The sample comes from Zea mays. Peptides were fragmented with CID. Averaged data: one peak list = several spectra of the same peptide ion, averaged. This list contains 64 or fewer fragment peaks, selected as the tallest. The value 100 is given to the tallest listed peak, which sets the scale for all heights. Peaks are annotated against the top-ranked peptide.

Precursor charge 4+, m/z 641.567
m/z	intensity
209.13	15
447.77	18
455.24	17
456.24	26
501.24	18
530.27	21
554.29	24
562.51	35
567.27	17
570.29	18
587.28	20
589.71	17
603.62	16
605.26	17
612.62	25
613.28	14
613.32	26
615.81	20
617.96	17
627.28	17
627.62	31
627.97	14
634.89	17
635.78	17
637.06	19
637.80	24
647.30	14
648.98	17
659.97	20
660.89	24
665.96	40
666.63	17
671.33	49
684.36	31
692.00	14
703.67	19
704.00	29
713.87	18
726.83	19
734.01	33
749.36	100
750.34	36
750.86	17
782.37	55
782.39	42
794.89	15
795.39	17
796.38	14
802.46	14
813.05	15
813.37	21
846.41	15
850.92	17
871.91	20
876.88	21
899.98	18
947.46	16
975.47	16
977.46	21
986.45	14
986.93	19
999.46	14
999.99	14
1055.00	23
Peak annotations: b4+ (455.24) | y13+++ (530.27) | y5+ (613.32) | b15+++ (627.28) | y15+++ (627.62) | precursor-H2O++++ (637.06) | y16+++ (665.96) | y6+ (684.36) | y17+++ (703.67) | y17+++ 13C (704.00) | y18+++ (749.36) | b12-NH3++ (750.34) | b12-NH3++ 13C (750.86) | y19+++ (782.39) | y13++ (794.89) | y13++ 13C (795.39) | b7+ (846.41) | y14-NH3++ (850.92) | b14++ (871.91) | a8+ (947.46) | b8+ (975.47) | y17++ (1055.00)
Candidate sequences: {"AFVHLDYEFTHRPEHALSHEK": "99%"}
Chemical formula: C117H167N33O33
Calculated mass: 2562.2404 Da
Explained intensity: 41%
Cleavages seen: 10 of 20
Order not fixed by the main ion series: A1-F2, F9-E14, L17-K21